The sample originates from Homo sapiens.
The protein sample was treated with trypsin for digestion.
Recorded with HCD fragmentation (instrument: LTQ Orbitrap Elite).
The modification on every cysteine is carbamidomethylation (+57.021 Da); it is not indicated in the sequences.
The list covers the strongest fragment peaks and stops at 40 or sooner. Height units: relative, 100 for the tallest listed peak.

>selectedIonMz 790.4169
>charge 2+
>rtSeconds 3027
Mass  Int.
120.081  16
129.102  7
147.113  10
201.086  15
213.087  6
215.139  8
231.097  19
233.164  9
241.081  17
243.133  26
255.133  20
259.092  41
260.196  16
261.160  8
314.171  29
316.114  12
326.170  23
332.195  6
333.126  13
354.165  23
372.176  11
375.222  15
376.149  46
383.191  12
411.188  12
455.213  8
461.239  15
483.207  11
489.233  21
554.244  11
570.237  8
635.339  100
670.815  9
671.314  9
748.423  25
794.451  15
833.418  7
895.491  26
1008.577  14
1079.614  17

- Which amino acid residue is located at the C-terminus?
  The residue is lysine (K).

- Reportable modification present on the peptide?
  No, nothing to report.

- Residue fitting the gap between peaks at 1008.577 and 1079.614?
  The observed gap, 71.037, agrees with the residue mass of alanine (A), 71.037.

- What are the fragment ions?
  147.113	y1 +K
260.196	y2 +L
375.222	y3 +D
635.339	y5 +PY
748.423	y6 +L
895.491	y7 +F
1008.577	y8 +L
1079.614	y9 +A
259.092	b2 +EE
372.176	b3 +L
129.102	y1-H2O
241.081	b2-H2O
354.165	b3-H2O
483.207	b4-H2O
554.244	b5-H2O
231.097	a2
201.086	internal EA
215.139	internal EL-CO
233.164	internal LF-CO
243.133	internal EL
261.160	internal LF
314.171	internal LEA
332.195	internal ALF
376.149	internal PYD
461.239	internal EALF
489.233	internal LPYD
120.081	immonium F

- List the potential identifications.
  1. EELEALFLPYDLK (confidence 99%)

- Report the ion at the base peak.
  Assignment for m/z 635.339: y5, i.e. the last 5 residues (PYDLK), charge 1+.

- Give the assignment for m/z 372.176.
  m/z 372.176 represents b3, namely the first 3 residues (EEL), charge 1+.

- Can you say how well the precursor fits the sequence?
  m/z (calc) = 790.4163; error = +0.7 ppm.

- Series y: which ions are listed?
  y1, y2, y3, y5, y6, y7, y8 and y9.